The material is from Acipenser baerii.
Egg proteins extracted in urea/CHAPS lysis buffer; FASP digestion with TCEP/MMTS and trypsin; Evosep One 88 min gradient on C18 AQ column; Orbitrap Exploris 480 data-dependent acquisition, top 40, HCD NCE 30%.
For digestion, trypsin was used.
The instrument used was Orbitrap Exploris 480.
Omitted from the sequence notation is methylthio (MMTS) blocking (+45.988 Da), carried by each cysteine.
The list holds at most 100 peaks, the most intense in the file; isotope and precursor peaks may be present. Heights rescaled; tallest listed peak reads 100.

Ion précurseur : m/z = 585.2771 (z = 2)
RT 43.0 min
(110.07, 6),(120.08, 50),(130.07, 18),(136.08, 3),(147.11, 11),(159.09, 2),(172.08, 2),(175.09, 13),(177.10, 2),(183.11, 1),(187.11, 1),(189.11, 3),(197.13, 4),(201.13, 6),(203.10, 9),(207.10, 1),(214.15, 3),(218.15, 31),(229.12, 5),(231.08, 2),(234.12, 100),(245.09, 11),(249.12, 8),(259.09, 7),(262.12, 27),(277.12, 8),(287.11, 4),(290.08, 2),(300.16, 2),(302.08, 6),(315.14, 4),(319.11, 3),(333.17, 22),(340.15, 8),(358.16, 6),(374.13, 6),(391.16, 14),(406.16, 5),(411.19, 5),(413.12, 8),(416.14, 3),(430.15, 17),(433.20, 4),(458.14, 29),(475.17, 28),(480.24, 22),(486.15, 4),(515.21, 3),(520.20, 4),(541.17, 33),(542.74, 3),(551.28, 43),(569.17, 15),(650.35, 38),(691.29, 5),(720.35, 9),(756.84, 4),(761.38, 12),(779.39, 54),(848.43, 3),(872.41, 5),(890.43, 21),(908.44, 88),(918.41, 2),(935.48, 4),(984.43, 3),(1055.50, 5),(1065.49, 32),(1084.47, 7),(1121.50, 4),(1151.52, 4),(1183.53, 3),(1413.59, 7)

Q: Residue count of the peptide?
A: 10 residues in total.

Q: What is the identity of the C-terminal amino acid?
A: K (lysine).

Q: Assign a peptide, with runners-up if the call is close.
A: NFEEVAFDAK
Certainty: 99%

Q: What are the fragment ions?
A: immonium F at 120.08; y1 at 147.11; y2-NH3 at 201.13; y2 at 218.15; EV internal at 229.12; a2 at 234.12; b2-NH3 at 245.09; FE-CO internal at 249.12; EE internal at 259.09; b2 at 262.12; FE internal at 277.12; EVA internal at 300.16; y3 at 333.17; b3-NH3 at 374.13; b3 at 391.16; FEE internal at 406.16; y4 at 480.24; b4 at 520.20; y5 at 551.28; y6 at 650.35; y7-H2O at 761.38; y7 at 779.39; y8-H2O at 890.43; y8 at 908.44; y9 at 1055.50

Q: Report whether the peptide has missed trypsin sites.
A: No missed cleavages.

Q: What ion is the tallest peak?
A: The peak at m/z 234.12 is assigned to a2, which represents the first 2 residues (NF), charge 1+, minus CO.

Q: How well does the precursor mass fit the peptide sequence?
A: The theoretical value, m/z 585.2773, yields a relative error of -0.3 ppm.